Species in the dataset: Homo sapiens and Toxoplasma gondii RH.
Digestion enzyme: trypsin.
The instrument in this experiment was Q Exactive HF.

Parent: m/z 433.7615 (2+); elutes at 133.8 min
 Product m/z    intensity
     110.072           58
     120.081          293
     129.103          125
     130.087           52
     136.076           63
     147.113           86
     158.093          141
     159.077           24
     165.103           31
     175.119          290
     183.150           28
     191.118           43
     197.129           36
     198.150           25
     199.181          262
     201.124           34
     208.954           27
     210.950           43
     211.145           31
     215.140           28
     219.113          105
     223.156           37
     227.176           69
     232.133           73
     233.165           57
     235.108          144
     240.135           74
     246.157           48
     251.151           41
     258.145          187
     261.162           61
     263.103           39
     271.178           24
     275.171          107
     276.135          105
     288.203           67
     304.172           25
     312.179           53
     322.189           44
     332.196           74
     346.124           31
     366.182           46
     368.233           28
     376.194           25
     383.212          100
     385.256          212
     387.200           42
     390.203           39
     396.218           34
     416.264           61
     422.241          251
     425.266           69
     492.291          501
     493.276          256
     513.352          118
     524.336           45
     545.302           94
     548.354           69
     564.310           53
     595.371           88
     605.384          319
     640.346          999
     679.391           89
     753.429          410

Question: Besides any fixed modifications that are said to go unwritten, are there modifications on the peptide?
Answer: No reportable modification.

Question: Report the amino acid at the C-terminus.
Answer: Lysine (K).

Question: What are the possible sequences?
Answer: {"LLFAFQK": "99%"}

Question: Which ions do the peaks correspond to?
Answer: y(5) 640.346, y(6) 753.429, imm. F 120.081, a(2) 199.181, y(4) 493.276, y(3) 422.241, y(2)-NH3 258.145, y(1)-H2O 129.103, y(2) 275.171, int FA 219.113, int FQ 276.135, y(1) 147.113, int LFA 332.196, b(2) 227.176, int LF 261.162, int LF-CO 233.165, y(1)-NH3 130.087, int FAF 366.182, int FA-CO 191.118

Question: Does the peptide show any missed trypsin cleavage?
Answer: It has none.

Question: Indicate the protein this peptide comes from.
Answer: Uncharacterized protein (BN1205_016390, A0A0F7UZD5, Toxoplasma gondii), residues 3101 to 3107; number of other genes with the same peptide: 1.

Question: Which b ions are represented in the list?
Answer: b2.